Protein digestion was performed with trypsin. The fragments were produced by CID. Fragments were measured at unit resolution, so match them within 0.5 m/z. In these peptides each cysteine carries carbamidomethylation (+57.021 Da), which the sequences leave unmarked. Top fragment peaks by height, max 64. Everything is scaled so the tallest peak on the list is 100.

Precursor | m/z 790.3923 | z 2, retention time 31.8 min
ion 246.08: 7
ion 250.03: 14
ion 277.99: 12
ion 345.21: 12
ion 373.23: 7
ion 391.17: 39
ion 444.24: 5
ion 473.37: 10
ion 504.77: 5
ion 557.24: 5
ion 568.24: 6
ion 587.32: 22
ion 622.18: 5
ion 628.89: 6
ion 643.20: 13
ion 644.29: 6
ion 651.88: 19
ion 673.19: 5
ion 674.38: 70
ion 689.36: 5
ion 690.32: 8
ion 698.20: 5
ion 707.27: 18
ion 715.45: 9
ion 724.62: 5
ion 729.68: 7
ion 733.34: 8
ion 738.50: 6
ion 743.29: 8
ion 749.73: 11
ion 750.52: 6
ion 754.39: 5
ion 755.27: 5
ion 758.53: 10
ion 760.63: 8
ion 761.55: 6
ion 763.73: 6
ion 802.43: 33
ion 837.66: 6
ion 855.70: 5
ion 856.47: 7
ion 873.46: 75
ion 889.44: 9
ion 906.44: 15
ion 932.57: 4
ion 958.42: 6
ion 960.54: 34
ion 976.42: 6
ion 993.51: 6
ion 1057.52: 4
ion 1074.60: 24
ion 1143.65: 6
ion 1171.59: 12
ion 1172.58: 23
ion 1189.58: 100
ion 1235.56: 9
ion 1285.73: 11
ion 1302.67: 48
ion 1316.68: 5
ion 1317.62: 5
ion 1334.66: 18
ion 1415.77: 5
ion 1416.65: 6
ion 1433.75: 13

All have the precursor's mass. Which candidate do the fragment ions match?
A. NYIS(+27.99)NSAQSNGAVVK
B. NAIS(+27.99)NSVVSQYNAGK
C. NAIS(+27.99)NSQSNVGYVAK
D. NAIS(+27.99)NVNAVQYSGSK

It's A: NYIS(+27.99)NSAQSNGAVVK.

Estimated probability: 90%
Fragment matches:
- 246.08: y2
- 250.03: a2
- 277.99: b2
- 345.21: y3
- 373.23: b3-H2O
- 391.17: b3
- 473.37: y5
- 587.32: y6
- 651.88: y13^2+
- 674.38: y7
- 689.36: b6-H2O
- 690.32: b6-NH3
- 707.27: b6
- 733.34: y14^2+
- 802.43: y8
- 856.47: y9-NH3
- 873.46: y9
- 889.44: b8-NH3
- 906.44: b8
- 960.54: y10
- 976.42: b9-NH3
- 993.51: b9
- 1057.52: y11-NH3
- 1074.60: y11
- 1171.59: y12-H2O
- 1172.58: y12-NH3
- 1189.58: y12
- 1235.56: b12
- 1285.73: y13-NH3
- 1302.67: y13
- 1316.68: b13-H2O
- 1334.66: b13
- 1415.77: b14-H2O
- 1416.65: b14-NH3
- 1433.75: b14